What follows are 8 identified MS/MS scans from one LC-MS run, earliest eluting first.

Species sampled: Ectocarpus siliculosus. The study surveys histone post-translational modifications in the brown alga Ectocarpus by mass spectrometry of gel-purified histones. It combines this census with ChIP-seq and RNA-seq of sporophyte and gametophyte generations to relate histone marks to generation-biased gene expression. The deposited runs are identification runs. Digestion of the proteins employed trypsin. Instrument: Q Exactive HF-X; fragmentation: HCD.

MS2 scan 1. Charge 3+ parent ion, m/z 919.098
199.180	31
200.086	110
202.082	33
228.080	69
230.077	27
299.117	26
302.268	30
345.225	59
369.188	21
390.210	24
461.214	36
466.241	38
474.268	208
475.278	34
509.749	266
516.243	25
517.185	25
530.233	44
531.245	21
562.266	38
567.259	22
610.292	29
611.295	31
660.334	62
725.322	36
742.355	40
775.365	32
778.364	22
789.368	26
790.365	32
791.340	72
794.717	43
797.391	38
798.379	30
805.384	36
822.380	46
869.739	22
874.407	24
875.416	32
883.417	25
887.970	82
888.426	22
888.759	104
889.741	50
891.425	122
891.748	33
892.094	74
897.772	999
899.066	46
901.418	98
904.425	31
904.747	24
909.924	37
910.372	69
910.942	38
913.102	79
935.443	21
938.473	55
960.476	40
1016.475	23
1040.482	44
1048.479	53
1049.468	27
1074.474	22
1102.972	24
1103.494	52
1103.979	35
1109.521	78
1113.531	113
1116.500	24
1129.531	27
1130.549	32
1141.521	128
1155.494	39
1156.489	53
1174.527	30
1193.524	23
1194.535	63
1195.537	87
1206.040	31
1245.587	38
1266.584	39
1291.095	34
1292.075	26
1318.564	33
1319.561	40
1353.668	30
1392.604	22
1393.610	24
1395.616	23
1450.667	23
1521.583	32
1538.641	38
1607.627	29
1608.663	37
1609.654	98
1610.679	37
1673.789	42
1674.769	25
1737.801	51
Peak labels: 345.225 = y3, 474.268 = y4, 660.334 = y6, 775.365 = y7, 466.241 = y8^2, 509.749 = y9^2, 567.259 = y10^2, 805.384 = y14^2, 1016.475 = y18^2, 1113.531 = y20^2, 530.233 = b4, 1737.801 = b15, 1048.479 = b18^2, 1141.521 = b20^2, 1206.040 = b21^2, 1291.095 = b23^2, 1116.500 = y10-NH3, 1392.604 = y12-NH3, 778.364 = b7-NH3, 1129.531 = b10-NH3, 897.772 = precursor-CH4SO^3, 913.102 = precursor-H2O^3, 1393.610 = y12-NH3 M+1
Leading candidate: M(ox)PERPPAFGFVTFEDSRDADEAVR - 99%
PTMs: oxidation on M1; Cleavages seen: 11 of 23

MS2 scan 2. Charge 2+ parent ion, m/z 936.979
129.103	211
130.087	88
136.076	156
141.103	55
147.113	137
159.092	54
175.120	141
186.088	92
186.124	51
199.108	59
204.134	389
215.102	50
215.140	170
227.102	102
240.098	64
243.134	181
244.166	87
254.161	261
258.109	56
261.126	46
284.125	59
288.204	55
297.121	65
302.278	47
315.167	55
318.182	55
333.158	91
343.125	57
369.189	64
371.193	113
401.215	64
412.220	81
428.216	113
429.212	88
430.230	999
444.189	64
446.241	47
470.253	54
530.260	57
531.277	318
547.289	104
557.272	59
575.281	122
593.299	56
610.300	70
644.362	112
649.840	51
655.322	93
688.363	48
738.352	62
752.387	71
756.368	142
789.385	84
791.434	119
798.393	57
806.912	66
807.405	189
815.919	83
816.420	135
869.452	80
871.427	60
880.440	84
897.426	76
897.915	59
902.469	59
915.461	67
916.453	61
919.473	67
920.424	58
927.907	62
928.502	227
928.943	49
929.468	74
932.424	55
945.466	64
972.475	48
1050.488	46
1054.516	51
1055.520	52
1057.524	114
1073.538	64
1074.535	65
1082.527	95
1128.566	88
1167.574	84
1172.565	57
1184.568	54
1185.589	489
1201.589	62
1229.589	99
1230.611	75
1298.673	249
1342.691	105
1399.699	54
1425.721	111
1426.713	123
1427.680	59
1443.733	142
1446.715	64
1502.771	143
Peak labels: 147.113 = y1, 204.134 = y2, 430.230 = y4, 531.277 = y5, 644.362 = y6, 791.434 = y7, 928.502 = y8, 1057.524 = y9, 1128.566 = y10, 1185.589 = y11, 593.299 = y11^2, 1298.673 = y12, 649.840 = y12^2, 1502.771 = y14, 815.919 = y15^2, 880.440 = y16^2, 243.134 = b2, 371.193 = b3, 428.216 = b4, 575.281 = b5, 688.363 = b6, 816.420 = b8, 945.466 = b9, 1082.527 = b10, 1229.589 = b11, 1342.691 = b12, 1443.733 = b13, 129.103 = y1-H2O, 130.087 = y1-NH3, 186.124 = y2-H2O, 315.167 = y3-H2O, 412.220 = y4-H2O, 1167.574 = y11-H2O, 806.912 = y15-H2O^2, 807.405 = y15-NH3^2, 871.427 = y16-H2O^2, 557.272 = b5-H2O, 1425.721 = b13-H2O, 1426.713 = b13-NH3, 215.140 = a2, 547.289 = a5, 186.088 = internal QG, 199.108 = internal TP, 227.102 = internal PE, 240.098 = internal EQ-H2O, 258.109 = internal EQ, 284.125 = internal PEG, 318.182 = internal GFL, 333.158 = internal QGF, 446.241 = internal QGFL
Leading candidate: LEQGFLGAEHFLTPEGK - 99%
PTMs: none; Cleavages seen: 15 of 16

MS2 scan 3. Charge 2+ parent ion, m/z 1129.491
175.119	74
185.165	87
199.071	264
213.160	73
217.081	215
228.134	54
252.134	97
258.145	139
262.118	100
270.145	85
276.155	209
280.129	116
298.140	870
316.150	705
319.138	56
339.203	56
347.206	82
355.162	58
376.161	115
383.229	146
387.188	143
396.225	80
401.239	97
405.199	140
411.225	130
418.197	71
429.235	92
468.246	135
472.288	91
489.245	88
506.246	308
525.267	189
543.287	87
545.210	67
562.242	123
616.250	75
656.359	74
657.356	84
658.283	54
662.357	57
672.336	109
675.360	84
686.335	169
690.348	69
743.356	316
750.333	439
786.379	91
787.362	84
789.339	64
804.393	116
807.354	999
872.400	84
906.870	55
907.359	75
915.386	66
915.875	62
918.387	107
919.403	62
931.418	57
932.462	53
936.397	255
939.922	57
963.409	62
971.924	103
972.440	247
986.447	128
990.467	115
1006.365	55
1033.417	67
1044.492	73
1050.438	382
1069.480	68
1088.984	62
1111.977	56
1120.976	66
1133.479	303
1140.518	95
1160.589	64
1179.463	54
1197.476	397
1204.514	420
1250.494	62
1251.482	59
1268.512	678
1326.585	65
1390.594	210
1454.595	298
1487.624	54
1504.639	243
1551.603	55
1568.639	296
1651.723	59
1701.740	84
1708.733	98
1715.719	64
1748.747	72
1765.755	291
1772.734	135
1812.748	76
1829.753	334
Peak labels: 276.155 = y2, 405.199 = y3, 506.246 = y4, 750.333 = y6, 807.354 = y7, 936.397 = y8, 1050.438 = y9, 1197.476 = y10, 1268.512 = y11, 1454.595 = y12, 1568.639 = y13, 1715.719 = y14, 1772.734 = y15, 1829.753 = y16, 915.386 = y16^2, 971.924 = y17^2, 217.081 = b2, 316.150 = b3, 429.235 = b4, 543.287 = b6, 690.348 = b7, 804.393 = b8, 990.467 = b9, 258.145 = y2-H2O, 387.188 = y3-H2O, 686.335 = y6-CH4SO, 743.356 = y7-CH4SO, 789.339 = y7-H2O, 872.400 = y8-CH4SO, 918.387 = y8-H2O, 986.447 = y9-CH4SO, 1033.417 = y9-NH3, 1133.479 = y10-CH4SO, 1179.463 = y10-H2O, 1204.514 = y11-CH4SO, 1250.494 = y11-H2O, 1251.482 = y11-NH3, 1390.594 = y12-CH4SO, 1504.639 = y13-CH4SO, 1551.603 = y13-NH3, 1708.733 = y15-CH4SO, 1765.755 = y16-CH4SO, 1812.748 = y16-NH3, 906.870 = y16-NH3^2, 939.922 = y17-CH4SO^2, 963.409 = y17-NH3^2, 199.071 = b2-H2O, 298.140 = b3-H2O, 411.225 = b4-H2O, 468.246 = b5-H2O, 525.267 = b6-H2O, 672.336 = b7-H2O, 786.379 = b8-H2O, 787.362 = b8-NH3, 1044.492 = b10-NH3, 401.239 = a4, 1120.976 = precursor-NH3^2, 185.165 = internal VI-CO, 213.160 = internal VI, 228.134 = internal IGG, 262.118 = internal FN, 376.161 = internal GGFN
Leading candidate: ESVIGGFNWAM(ox)NEGPM(ox)TEEK - 99%
PTMs: oxidation on M11 and oxidation on M16; Cleavages seen: 16 of 19

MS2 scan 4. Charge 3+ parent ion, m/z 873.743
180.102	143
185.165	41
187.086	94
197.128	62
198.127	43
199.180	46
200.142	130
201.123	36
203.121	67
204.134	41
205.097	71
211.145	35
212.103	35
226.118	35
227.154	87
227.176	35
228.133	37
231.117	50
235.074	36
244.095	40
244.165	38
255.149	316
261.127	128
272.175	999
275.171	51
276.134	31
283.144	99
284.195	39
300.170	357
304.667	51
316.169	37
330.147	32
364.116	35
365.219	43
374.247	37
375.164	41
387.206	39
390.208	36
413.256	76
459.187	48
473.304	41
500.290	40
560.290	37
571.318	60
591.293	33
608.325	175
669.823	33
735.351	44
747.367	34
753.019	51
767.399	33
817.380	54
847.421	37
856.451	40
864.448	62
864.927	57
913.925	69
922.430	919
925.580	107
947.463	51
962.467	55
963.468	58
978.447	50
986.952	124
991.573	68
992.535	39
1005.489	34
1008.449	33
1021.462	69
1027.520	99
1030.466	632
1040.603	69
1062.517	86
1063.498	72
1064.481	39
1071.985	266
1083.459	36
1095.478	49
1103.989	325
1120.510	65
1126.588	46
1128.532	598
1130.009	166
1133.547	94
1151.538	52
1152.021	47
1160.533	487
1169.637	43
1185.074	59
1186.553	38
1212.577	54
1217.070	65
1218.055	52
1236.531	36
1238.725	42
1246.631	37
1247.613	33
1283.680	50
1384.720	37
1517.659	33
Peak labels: 608.325 = y4, 304.667 = y4^2, 735.351 = y11^2, 922.430 = y14^2, 986.952 = y15^2, 1030.466 = y16^2, 1103.989 = y17^2, 1160.533 = y18^2, 1217.070 = y19^2, 300.170 = b2, 413.256 = b3, 560.290 = b4, 947.463 = y7-NH3, 1133.547 = y8-NH3, 913.925 = y14-NH3^2, 978.447 = y15-NH3^2, 1021.462 = y16-H2O^2, 1071.985 = y17-CH4SO^2, 1095.478 = y17-NH3^2, 1128.532 = y18-CH4SO^2, 1152.021 = y18-NH3^2, 1185.074 = y19-CH4SO^2, 272.175 = a2, 199.180 = internal IL-CO, 212.103 = internal PN, 227.176 = internal IL, 235.074 = internal M(ox)S, 261.127 = internal LM(ox), 364.116 = internal M(ox)SE, 375.164 = internal PNY
Leading candidate: WILM(ox)SEPNYMSTWQLDNYRR - 90%
PTMs: oxidation on M4; Cleavages seen: 8 of 19

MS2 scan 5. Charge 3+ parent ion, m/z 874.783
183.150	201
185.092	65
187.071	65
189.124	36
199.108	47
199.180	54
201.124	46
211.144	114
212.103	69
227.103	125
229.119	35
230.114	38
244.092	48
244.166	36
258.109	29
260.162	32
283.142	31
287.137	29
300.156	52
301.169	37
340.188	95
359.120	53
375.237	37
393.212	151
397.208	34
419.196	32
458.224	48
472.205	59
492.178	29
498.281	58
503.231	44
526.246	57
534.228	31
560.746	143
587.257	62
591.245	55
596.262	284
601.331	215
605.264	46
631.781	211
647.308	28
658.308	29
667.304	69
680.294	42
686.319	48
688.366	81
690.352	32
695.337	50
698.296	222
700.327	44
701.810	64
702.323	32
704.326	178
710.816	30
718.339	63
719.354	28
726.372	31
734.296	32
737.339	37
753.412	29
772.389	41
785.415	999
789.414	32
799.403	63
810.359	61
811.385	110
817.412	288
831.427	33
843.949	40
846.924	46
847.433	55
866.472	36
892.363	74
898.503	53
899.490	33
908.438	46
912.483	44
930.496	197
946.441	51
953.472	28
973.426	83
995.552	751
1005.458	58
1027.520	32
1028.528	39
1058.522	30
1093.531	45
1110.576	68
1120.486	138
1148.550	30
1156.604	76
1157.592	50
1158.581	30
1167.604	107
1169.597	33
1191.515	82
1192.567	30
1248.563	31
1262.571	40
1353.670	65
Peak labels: 375.237 = y3, 601.331 = y5, 301.169 = y5^2, 688.366 = y6, 785.415 = y7, 393.212 = y7^2, 898.503 = y8, 995.552 = y9, 498.281 = y9^2, 1110.576 = y10, 1167.604 = y11, 1353.670 = y13, 846.924 = y16^2, 647.308 = b6, 718.339 = b7, 817.412 = b8, 930.496 = b9, 1156.604 = b11, 700.327 = b7-H2O, 753.412 = b8-CH4SO, 799.403 = b8-H2O, 912.483 = b9-H2O, 199.180 = a2, 690.352 = a7, 789.414 = a8, 183.150 = internal LP-CO, 185.092 = internal PS, 187.071 = internal GE, 199.108 = internal PE-CO, 201.124 = internal SL, 211.144 = internal LP, 227.103 = internal PE, 244.092 = internal GEG, 300.156 = internal ELG, 340.188 = internal LPE, 359.120 = internal GEGD, 397.208 = internal PELG, 419.196 = internal TM(ox)AV, 847.433 = y16^2 M+1
Leading candidate: IIGDTM(ox)AVLPELGEGDPLPSPESLR - 99%
PTMs: oxidation on M6; Cleavages seen: 14 of 24

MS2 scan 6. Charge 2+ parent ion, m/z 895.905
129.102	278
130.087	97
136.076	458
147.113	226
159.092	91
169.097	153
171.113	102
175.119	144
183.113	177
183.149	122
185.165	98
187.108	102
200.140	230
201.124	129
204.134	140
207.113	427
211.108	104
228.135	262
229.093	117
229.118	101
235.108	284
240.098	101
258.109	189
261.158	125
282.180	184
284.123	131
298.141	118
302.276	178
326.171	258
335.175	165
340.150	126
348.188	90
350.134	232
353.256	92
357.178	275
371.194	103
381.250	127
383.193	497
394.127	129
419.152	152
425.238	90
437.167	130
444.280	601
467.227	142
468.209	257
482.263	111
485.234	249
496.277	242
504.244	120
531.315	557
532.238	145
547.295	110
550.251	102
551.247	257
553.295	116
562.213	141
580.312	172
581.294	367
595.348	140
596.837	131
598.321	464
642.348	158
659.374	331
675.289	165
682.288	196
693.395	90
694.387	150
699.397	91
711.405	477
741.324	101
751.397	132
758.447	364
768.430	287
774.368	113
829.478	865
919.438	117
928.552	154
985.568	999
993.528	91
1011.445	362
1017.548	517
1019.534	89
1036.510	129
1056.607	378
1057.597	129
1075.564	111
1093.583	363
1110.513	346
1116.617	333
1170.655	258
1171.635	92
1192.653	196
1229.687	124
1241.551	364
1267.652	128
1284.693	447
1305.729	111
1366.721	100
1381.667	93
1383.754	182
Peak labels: 147.113 = y1, 204.134 = y2, 335.175 = y3, 551.247 = y5, 682.288 = y6, 1011.445 = y9, 1110.513 = y10, 1241.551 = y11, 235.108 = b2, 350.134 = b3, 437.167 = b4, 550.251 = b5, 129.102 = y1-H2O, 130.087 = y1-NH3, 187.108 = y2-NH3, 419.152 = b4-H2O, 532.238 = b5-H2O, 207.113 = a2
Leading candidate: SFDSLMVDTLMSEMGK - 99%
PTMs: none; Cleavages seen: 11 of 15
Another precursor seems to contribute: QVEQILGPIDVLVNNAGVAVQSPSLK [z=3] - 228.135 = b2, 357.178 = b3, 444.280 = y4, 485.234 = b4, 531.315 = y5, 598.321 = b5, 659.374 = y6, 711.405 = b6, 768.430 = b7, 829.478 = y8, 928.552 = y9, 985.568 = y10, 1056.607 = y11, 1093.583 = b10, 1170.655 = y12, 1192.653 = b11, 1284.693 = y13, 1383.754 = y14

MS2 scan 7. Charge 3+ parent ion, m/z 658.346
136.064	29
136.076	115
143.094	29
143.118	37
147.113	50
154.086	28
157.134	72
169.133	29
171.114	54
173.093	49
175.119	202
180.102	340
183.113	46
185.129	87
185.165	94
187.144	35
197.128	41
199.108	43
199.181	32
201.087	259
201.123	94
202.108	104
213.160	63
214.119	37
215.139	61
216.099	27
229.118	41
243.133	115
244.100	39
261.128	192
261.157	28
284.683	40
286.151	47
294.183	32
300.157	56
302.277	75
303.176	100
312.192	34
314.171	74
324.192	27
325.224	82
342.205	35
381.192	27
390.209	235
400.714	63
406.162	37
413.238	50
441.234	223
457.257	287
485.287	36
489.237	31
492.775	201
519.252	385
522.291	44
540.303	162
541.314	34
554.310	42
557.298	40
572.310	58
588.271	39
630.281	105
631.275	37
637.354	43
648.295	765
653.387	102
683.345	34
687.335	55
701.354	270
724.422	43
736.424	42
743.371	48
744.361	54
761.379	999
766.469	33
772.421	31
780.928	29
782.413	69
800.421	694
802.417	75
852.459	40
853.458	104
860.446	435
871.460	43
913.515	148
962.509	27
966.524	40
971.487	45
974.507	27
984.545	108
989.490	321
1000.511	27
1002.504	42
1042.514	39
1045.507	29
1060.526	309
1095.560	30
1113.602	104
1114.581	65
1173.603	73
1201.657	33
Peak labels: 175.119 = y1, 303.176 = y2, 390.209 = y3, 519.252 = y4, 648.295 = y5, 761.379 = y6, 381.192 = y6^2, 860.446 = y7, 989.490 = y8, 1060.526 = y9, 1173.603 = y10, 261.128 = b2, 572.310 = b5, 701.354 = b6, 800.421 = b7, 913.515 = b8, 984.545 = b9, 286.151 = y2-NH3, 630.281 = y5-H2O, 743.371 = y6-H2O, 971.487 = y8-H2O, 1042.514 = y9-H2O, 197.128 = b2-CH4SO, 294.183 = b3-CH4SO, 637.354 = b6-CH4SO, 683.345 = b6-H2O, 736.424 = b7-CH4SO, 782.413 = b7-H2O, 966.524 = b9-H2O, 157.134 = internal LA-CO, 171.114 = internal PT-CO, 173.093 = internal AE-CO, 185.129 = internal LA, 185.165 = internal VL-CO, 187.144 = internal TL-CO, 199.108 = internal PT, 201.087 = internal AE, 201.123 = internal EV-CO, 213.160 = internal VL, 215.139 = internal TL, 216.099 = internal SQ, 229.118 = internal EV, 243.133 = internal LE, 300.157 = internal AEV, 312.192 = internal PTL, 314.171 = internal LAE, 413.238 = internal EVLA, 441.234 = internal PTLE, 540.303 = internal PTLEV, 653.387 = internal PTLEVL
Leading candidate: LM(ox)PTLEVLAEVLEESQR - 99%
PTMs: oxidation on M2; Cleavages seen: 13 of 16

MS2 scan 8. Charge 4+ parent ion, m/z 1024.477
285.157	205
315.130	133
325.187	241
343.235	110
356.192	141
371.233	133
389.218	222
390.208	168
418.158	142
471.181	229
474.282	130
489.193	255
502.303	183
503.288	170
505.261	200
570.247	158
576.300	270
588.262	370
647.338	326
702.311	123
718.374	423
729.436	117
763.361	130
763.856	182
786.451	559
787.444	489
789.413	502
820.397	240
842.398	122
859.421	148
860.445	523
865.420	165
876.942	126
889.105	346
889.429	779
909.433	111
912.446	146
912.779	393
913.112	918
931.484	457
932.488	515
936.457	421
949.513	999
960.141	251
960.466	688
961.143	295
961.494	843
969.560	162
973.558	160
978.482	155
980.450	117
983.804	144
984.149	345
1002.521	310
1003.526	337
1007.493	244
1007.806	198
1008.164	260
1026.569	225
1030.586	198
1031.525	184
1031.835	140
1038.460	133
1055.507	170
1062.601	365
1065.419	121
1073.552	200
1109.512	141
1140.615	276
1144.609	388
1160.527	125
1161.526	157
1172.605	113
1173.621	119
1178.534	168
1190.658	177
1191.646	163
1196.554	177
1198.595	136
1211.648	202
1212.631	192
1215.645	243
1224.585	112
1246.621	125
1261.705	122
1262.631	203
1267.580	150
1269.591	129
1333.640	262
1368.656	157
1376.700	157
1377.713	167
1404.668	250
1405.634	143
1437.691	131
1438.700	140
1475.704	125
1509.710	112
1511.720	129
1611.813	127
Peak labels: 389.218 = y4, 502.303 = y5, 729.436 = y7, 786.451 = y8, 949.513 = y9, 1062.601 = y10, 1190.658 = y11, 1261.705 = y12, 1376.700 = y13, 418.158 = b5, 489.193 = b6, 588.262 = b7, 1178.534 = b12, 932.488 = y9-NH3, 1173.621 = y11-NH3, 1269.591 = y24-NH3^2, 471.181 = b6-H2O, 570.247 = b7-H2O, 1160.527 = b12-H2O, 1161.526 = b12-NH3, 285.157 = internal GNI, 315.130 = internal QDA, 356.192 = internal INGA, 1377.713 = y13 M+1
Leading candidate: SSDGAAVFDNTITNM(ox)QDAGIAM(ox)LESFDAQIYGNIINGAK - 90%
PTMs: oxidation on M15 and oxidation on M22; Cleavages seen: 13 of 38